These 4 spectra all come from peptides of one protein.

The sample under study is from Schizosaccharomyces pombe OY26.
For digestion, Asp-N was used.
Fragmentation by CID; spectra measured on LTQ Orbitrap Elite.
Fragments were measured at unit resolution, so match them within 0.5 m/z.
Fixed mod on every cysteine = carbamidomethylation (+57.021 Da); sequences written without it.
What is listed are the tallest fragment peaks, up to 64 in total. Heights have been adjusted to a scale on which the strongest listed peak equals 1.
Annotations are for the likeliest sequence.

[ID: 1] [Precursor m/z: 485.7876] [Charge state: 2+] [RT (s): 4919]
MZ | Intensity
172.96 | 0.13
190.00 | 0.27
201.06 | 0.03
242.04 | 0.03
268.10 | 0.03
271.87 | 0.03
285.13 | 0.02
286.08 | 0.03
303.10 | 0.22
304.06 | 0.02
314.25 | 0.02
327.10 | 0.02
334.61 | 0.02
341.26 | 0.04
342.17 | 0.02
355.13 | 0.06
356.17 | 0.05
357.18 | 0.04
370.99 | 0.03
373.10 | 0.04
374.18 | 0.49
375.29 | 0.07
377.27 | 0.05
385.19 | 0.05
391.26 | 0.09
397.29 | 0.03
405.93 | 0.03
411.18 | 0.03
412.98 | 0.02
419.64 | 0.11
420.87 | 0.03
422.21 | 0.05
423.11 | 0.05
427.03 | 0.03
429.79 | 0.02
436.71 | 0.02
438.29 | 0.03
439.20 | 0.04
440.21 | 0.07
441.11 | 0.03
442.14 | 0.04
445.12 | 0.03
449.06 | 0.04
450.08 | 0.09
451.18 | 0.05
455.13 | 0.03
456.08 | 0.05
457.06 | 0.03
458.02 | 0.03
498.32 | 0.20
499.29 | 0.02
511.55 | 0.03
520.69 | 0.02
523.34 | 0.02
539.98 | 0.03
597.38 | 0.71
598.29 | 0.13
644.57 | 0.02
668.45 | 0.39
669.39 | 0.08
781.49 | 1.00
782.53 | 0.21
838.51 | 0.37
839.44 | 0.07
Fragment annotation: 172.96 is y2-NH3; 190.00 is y2; 285.13 is y3-H2O; 303.10 is y3; 374.18 is y4; 375.29 is y4 iso1; 385.19 is b3; 391.26 is b7^2; 498.32 is b4; 499.29 is b4 iso1; 597.38 is b5; 598.29 is b5 iso1; 668.45 is b6; 669.39 is b6 iso1; 781.49 is b7; 782.53 is b7 iso1; 838.51 is b8; 839.44 is b8 iso1
Matches:
1) DRLLVALGN [99%]

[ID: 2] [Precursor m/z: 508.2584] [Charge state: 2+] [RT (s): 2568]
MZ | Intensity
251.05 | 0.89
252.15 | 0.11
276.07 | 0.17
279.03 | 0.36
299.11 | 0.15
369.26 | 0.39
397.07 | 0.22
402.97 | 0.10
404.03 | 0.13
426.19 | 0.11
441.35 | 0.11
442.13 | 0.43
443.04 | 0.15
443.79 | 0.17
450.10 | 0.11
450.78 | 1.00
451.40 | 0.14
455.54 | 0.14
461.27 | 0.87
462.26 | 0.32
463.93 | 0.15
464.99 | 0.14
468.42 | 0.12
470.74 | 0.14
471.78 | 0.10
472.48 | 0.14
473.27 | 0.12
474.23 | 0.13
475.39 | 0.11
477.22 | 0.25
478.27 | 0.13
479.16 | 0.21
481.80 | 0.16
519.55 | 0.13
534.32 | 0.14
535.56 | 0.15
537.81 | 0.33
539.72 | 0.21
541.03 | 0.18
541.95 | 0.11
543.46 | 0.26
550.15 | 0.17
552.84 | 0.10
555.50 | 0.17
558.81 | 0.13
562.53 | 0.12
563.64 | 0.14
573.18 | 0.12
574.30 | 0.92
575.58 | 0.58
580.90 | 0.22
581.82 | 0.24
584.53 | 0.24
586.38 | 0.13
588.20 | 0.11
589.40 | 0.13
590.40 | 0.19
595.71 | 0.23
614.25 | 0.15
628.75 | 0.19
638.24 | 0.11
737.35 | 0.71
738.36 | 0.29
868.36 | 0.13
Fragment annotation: 251.05 is a2; 276.07 is y2; 279.03 is b2; 369.26 is y6^2; 442.13 is b3; 443.04 is b3 iso1; 450.78 is y7^2; 461.27 is y4; 462.26 is y4 iso1; 574.30 is y5; 737.35 is y6; 738.36 is y6 iso1; 868.36 is b7
Matches:
1) DYYLGKKE [99%]

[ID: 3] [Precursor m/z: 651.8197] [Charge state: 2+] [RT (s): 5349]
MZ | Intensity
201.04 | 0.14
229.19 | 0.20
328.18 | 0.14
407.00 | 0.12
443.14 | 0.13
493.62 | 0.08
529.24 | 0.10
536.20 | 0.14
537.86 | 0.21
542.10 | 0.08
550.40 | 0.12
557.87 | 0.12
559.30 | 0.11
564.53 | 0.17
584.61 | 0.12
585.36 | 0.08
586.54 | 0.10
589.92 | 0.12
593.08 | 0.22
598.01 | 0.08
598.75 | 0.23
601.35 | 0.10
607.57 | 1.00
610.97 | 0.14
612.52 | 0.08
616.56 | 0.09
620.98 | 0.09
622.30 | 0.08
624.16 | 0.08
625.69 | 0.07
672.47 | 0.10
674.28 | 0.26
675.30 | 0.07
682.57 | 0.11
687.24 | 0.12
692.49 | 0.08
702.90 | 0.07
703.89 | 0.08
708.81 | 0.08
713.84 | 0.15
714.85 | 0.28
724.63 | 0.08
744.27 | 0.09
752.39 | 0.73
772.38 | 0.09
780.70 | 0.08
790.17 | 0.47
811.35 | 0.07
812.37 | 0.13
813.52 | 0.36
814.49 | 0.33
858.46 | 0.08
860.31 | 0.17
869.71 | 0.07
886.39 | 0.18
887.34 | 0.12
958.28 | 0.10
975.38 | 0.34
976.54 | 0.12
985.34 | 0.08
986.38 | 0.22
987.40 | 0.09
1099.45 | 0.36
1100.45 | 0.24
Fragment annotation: 201.04 is a2; 229.19 is b2; 328.18 is b3; 443.14 is b4; 537.86 is y9^2; 550.40 is b9^2; 559.30 is y5; 607.57 is b10^2; 674.28 is y6; 675.30 is y6 iso1; 744.27 is b6; 860.31 is y7; 975.38 is y8; 976.54 is y8 iso1; 986.38 is b8; 987.40 is b8 iso1; 1099.45 is b9; 1100.45 is b9 iso1
Matches:
1) DLVDWDNKLNA [99%]

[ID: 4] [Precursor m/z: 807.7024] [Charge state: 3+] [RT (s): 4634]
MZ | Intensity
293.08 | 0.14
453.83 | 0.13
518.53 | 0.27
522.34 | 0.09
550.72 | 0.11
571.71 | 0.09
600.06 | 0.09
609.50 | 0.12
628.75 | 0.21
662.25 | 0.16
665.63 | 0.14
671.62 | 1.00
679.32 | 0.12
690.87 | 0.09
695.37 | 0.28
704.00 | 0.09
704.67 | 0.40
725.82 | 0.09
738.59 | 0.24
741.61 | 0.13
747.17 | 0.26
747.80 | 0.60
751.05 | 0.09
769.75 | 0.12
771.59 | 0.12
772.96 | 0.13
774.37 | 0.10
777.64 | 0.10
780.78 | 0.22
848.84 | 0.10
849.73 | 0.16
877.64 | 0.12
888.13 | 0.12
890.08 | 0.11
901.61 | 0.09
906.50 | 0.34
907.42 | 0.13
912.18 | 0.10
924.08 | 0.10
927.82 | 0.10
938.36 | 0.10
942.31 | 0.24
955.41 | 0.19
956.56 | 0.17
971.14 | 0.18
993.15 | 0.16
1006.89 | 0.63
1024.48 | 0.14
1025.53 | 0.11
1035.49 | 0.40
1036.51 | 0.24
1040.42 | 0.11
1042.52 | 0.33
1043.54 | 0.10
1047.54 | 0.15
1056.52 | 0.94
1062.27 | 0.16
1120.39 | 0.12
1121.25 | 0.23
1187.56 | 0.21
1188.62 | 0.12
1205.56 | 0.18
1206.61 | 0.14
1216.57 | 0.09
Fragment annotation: 293.08 is y2-H2O; 671.62 is b17^3; 679.32 is b6; 704.67 is b18^3; 747.80 is b19^3; 848.84 is b14^2; 877.64 is b15^2; 942.31 is b16^2; 955.41 is b8; 993.15 is y16^2; 1006.89 is b17^2; 1024.48 is b9-H2O; 1025.53 is b9-H2O iso1; 1042.52 is b9; 1043.54 is b9 iso1; 1120.39 is b19^2; 1205.56 is b10; 1206.61 is b10 iso1; 1216.57 is y10
Matches:
1) GLEHLEEFSYPKEHGEEVEY [99%]

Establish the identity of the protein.
Ribonucleoside-diphosphate reductase small chain (suc22, P36603).

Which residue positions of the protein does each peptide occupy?
GLEHLEEFSYPKEHGEEVEY (2-21), DYYLGKKE (54-61), DLVDWDNKLNA (108-118), DRLLVALGN (326-334).

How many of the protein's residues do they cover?
Covered: 48 of 391 residues = 12%.